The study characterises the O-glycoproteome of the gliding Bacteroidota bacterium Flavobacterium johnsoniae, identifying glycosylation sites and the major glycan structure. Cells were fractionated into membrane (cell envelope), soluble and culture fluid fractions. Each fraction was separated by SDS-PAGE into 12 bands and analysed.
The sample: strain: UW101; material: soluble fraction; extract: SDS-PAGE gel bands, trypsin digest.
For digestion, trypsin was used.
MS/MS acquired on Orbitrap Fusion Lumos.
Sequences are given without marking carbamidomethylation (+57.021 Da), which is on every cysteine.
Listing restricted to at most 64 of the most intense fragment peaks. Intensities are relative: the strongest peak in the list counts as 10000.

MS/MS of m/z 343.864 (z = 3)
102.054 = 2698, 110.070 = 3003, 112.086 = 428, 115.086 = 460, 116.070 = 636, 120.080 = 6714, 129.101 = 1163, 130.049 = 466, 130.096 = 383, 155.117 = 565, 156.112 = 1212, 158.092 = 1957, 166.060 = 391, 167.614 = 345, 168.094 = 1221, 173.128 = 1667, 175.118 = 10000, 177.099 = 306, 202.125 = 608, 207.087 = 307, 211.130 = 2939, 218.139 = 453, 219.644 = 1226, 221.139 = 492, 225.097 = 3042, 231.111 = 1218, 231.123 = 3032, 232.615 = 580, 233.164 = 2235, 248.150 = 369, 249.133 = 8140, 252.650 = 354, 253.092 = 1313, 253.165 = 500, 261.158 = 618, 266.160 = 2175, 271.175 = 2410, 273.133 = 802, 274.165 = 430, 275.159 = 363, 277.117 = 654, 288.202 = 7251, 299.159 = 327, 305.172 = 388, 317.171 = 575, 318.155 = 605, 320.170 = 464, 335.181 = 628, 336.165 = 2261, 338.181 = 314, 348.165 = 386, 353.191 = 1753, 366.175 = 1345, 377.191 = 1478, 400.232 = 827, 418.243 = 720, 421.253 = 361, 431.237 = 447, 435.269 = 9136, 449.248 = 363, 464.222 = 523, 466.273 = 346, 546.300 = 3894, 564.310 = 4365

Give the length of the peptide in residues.
Peptide length = 8 residues.

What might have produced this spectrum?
{"KHSLEFLR": "99%"}

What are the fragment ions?
* 175.118 = y1
* 435.269 = y3
* 249.133 = b2-NH3
* 288.202 = y2
* 120.080 = immonium F
* 564.310 = y4
* 546.300 = y4-H2O
* 225.097 = internal-HS
* 110.070 = immonium H
* 102.054 = immonium E
* 271.175 = y2-NH3
* 336.165 = b3-NH3
* 233.164 = internal-FL-CO
* 266.160 = b2
* 158.092 = y1-NH3
* 353.191 = b3
* 168.094 = b3-H2O(2+)
* 418.243 = y3-NH3
* 277.117 = internal-EF
* 335.181 = b3-H2O
* 261.158 = internal-FL
* 320.170 = internal-HSL-H2O
* 218.139 = y3(2+)
* 112.086 = immonium R-NH3
* 248.150 = b2-H2O
* 449.248 = b4-NH3
* 466.273 = b4
* 338.181 = internal-HSL
* 207.087 = internal-HS-H2O
* 177.099 = b3(2+)

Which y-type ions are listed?
y1, y2, y3 and y4.